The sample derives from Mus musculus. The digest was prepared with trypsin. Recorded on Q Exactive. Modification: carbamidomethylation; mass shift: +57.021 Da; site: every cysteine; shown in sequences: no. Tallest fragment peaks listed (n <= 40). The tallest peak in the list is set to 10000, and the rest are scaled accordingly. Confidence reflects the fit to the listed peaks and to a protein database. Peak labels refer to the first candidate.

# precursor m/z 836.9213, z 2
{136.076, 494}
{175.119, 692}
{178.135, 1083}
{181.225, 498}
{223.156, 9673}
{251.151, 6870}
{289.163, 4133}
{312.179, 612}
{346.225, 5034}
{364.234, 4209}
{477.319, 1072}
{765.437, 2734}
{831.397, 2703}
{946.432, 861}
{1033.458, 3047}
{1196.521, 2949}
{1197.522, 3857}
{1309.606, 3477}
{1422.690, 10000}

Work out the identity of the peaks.
175.119 → y1+
289.163 → y3+
831.397 → y8+
946.432 → y9+
1033.458 → y10+
1196.521 → y11+
1309.606 → y12+
1422.690 → y13+
251.151 → b2+
364.234 → b3+
477.319 → b4+
346.225 → b3-H2O+
223.156 → a2+
136.076 → Imm-Y
1197.522 → y11+ M+1

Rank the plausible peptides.
HILIYSDVAQEDGGR
P(correct): 99%

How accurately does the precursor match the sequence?
The mass error is +3.8 ppm, as the calculated m/z is 836.9181.

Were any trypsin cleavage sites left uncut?
It has none.

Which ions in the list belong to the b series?
b2, b3 and b4.